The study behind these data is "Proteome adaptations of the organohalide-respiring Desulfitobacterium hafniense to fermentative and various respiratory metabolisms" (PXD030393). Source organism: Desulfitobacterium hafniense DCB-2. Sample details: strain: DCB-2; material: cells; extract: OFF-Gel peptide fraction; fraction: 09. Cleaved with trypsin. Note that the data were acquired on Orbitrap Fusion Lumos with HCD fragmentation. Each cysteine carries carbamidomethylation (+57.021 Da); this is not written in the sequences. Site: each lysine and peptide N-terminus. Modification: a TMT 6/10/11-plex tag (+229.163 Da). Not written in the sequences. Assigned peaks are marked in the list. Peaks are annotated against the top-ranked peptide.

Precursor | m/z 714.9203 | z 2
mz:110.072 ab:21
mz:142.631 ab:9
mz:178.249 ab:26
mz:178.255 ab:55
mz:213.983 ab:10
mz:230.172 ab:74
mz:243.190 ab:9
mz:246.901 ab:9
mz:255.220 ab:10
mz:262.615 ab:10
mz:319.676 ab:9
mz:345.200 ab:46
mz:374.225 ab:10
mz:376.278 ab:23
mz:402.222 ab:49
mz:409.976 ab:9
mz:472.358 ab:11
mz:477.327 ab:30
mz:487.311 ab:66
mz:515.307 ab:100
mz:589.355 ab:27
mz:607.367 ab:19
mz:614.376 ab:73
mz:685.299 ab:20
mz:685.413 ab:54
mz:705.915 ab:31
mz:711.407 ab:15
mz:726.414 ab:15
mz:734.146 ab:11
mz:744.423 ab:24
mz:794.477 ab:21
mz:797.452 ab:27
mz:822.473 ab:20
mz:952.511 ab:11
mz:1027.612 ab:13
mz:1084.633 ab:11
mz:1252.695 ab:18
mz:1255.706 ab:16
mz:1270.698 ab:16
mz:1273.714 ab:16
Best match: no confident match